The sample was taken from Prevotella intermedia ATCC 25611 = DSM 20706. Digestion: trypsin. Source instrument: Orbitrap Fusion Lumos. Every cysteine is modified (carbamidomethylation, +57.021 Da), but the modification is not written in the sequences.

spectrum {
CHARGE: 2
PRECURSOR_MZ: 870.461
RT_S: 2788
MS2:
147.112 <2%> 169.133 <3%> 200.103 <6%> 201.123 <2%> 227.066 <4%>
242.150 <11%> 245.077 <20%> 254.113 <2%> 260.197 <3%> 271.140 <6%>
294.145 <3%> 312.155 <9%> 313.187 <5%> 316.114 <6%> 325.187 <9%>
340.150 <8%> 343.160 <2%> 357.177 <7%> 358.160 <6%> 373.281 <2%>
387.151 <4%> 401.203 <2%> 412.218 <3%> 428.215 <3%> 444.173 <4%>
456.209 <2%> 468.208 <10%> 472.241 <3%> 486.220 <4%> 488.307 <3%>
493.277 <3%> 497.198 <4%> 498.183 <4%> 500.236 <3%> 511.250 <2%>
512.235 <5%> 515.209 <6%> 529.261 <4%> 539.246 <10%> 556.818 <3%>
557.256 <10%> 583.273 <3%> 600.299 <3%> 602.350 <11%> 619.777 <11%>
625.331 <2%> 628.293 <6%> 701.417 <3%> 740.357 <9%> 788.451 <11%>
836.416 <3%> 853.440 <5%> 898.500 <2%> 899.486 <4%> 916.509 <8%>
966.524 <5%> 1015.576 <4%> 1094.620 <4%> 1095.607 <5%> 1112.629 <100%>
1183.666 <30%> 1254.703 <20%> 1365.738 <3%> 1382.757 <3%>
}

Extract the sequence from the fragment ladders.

The precursor, m/z 870.461 with charge state 2+, has neutral mass 1738.907 Da.

y fragments, read from the C-terminus, starting with one water and one proton (19.018):
y1 147.112: +128.094 = K
y2 260.197: +113.085 = L/I
y3 373.281: +113.084 = L/I
y4 488.307: +115.026 = D
y5 602.350: +114.043 = N
y6 701.417: +99.067 = V
y7 788.451: +87.034 = S
y8 916.509: +128.058 = Q
y9 1015.576: +99.067 = V
y10 1112.629: +97.053 = P
y11 1183.666: +71.037 = A
y12 1254.703: +71.037 = A
y13 1382.757: +128.054 = Q
From the last y ion to the whole peptide (MH+): 357.16 = an unassigned stretch

b ions: N-terminus first, starting mass one proton (1.007):
b2 245.077: +244.070 = a gap, perhaps D + E, or M(+15.99) + P
b3 358.160: +113.083 = L/I
b4 486.220: +128.060 = Q
b5 557.256: +71.036 = A
b6 628.293: +71.037 = A

Putting the steps together: {244.070}LQAAPVQSVNDLLK. This is not a full sequence. Read L as L or I.

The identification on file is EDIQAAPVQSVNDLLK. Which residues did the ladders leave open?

The gap of 244.070 is ED, calculated 244.070.
Peptide mass: 1738.910 Da (calculated).

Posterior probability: 0.99
Fragment annotation: 147.112 [y1], 260.197 [y2], 373.281 [y3], 488.307 [y4], 602.350 [y5], 701.417 [y6], 788.451 [y7], 916.509 [y8], 1015.576 [y9], 1112.629 [y10], 556.818 [y10++], 1183.666 [y11], 1254.703 [y12], 1382.757 [y13], 245.077 [b2], 358.160 [b3], 486.220 [b4], 557.256 [b5], 628.293 [b6], 898.500 [y8-H2O], 899.486 [y8-NH3], 1094.620 [y10-H2O], 1095.607 [y10-NH3], 1365.738 [y13-NH3], 227.066 [b2-H2O], 340.150 [b3-H2O], 468.208 [b4-H2O], 539.246 [b5-H2O], 529.261 [a5], 600.299 [a6], 200.103 [int QA], 242.150 [int IQ], 271.140 [int QAA], 313.187 [int IQA], 325.187 [int PVQ], 343.160 [int NDL], 357.177 [int DIQ], 412.218 [int PVQS], 428.215 [int DIQA], 625.331 [int PVQSVN]